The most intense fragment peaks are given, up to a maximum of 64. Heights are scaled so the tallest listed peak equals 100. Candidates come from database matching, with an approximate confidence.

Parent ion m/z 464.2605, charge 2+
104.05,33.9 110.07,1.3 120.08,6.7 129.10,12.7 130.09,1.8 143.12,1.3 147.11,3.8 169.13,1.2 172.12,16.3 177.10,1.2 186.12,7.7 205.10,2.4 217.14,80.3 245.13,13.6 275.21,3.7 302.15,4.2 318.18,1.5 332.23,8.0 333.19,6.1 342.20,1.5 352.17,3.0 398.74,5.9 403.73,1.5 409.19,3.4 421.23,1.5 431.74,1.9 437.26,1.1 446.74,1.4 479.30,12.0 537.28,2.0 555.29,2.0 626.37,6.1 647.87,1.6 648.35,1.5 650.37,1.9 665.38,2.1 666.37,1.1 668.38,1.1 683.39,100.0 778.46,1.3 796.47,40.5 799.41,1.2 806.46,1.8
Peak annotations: 104.05 Imm-M, 120.08 Imm-F, 129.10 y(1)-H2O, 130.09 y(1)-NH3, 147.11 y(1), 177.10 int GF-CO, 186.12 int GK, 205.10 int GF, 217.14 a(2), 245.13 b(2), 275.21 y(2), 302.15 b(3), 318.18 int LGF, 332.23 y(3), 333.19 int FGK, 342.20 y(6) 2+, 352.17 int GFF, 398.74 y(7) 2+, 409.19 int GFFG, 479.30 y(4), 626.37 y(5), 683.39 y(6), 796.47 y(7)
Candidate: MLGFFGKK
Certainty: very high, 99%
Competing matches: none found
PTMs: none; Chemical formula: C45H70N10O9S; Cleavages seen: 7 of 7; Protein match: Cell division protein FtsA (ftsA, B2ULV3); Organism: Akkermansia muciniphila; Neutral mass: 926.506 Da; Residues whose order the peaks leave open: none

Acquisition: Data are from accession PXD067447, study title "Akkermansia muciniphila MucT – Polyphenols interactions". Source organism: Akkermansia muciniphila ATCC BAA-835. Sample conditions: strain: MucT (ATCC BAA-835); material: cells; medium: basal medium; treatment: vehicle control; time: 12 h. The enzyme used for digestion was trypsin. The instrument in this experiment was Orbitrap Exploris 480; ions were fragmented by HCD.